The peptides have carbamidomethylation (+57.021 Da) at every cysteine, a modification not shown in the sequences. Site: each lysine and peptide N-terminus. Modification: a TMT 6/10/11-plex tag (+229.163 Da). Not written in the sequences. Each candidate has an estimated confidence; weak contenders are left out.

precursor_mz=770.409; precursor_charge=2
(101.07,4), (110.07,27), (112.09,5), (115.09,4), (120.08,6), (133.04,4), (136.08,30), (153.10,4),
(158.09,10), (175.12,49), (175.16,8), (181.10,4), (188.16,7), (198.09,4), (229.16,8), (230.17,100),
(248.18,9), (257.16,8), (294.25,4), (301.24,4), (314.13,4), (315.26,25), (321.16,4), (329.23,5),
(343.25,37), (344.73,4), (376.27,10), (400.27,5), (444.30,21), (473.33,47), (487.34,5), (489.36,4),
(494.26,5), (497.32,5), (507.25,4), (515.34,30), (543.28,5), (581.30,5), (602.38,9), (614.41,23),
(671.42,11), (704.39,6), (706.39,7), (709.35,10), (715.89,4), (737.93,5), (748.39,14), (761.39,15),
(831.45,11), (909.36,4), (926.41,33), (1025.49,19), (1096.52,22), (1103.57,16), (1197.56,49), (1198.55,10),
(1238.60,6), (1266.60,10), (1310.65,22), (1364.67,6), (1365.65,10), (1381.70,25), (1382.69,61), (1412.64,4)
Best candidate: LTAVGCQSGYVR, 99%
Modifications: only the fixed ones
Calculated monoisotopic mass: 1538.8078 Da
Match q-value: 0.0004
Protein match: KICSTOR complex protein kaptin (KPTN, A0A1D5PJB7)
Residues: 208-219
Observed mass: 1538.803 Da
Residues whose order the peaks leave open: Y10-V11
Ions assigned: 230.17 tag ion; 175.12 y1; 1197.56 y11; 343.25 b1; 926.41 y8; 136.08 imm Y; 515.34 b3; 315.26 a1; 614.41 b4; 1096.52 y10; 444.30 b2; 1025.49 y9; 1103.57 b9; 761.39 precursor-H2O++; 831.45 b6; 671.42 b5; 709.35 y6; 158.09 y1-NH3; 257.16 y2-NH3; 581.30 y5; 494.26 y4; 487.34 a3; 112.09 imm R-NH3; 497.32 b3-H2O; 101.07 imm Q; 133.04 imm C(cam)

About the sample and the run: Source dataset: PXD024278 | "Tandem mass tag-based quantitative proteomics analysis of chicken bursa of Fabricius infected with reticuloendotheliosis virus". Organism of origin: Gallus gallus. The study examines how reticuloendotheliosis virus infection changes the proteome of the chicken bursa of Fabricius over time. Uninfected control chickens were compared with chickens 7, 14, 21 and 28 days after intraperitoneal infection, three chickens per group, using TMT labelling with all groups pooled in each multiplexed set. Enzyme: trypsin. Mass spectrometer Q Exactive Plus, fragmentation HCD.